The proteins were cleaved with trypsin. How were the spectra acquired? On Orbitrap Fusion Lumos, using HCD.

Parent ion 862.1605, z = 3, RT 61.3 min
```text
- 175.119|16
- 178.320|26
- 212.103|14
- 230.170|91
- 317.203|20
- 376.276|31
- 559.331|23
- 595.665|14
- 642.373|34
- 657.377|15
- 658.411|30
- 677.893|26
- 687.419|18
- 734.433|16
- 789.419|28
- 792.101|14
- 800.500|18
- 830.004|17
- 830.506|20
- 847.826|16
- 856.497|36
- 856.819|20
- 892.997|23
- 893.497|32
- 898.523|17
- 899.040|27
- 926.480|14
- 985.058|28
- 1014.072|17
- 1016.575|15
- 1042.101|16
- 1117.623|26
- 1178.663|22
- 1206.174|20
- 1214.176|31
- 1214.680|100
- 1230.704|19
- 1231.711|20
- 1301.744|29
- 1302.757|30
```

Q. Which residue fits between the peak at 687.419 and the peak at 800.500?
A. Peak-to-peak difference 113.081; matches leucine or isoleucine (L/I), residue mass 113.084.

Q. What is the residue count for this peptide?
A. A total of 19 residues.

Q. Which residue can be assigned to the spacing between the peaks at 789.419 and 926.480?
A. Difference 137.061, in line with histidine (H) (residue mass 137.059).

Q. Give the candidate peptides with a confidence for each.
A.
1. [+229.1629]-SLETEHK[+229.1629]ALTSEIALLQSR - high, 99%

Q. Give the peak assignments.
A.
y1 175.119
y6 687.419
y7 800.500
y9 1016.575
y10 1117.623
y11 1230.704
y12 1301.744
y13^2 830.004
b1 317.203
b3 559.331
b5 789.419
b6 926.480
b7^2 642.373
b8^2 677.893
b9^2 734.433
b12^2 892.997
b14^2 985.058
precursor-NH3^3 856.497
intact tag 230.170
y13^2 iso1 830.506
b12^2 iso1 893.497
y11 iso1 1231.711
y12 iso1 1302.757

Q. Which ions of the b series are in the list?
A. b1, b3, b5, b6, b7, b8, b9, b12 and b14.

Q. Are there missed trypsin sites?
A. Total missed: 1 (after K7).

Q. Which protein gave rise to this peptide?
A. Dolichyl-diphosphooligosaccharide--protein glycosyltransferase subunit 1 (RPN1, P04843), residues 518 to 536.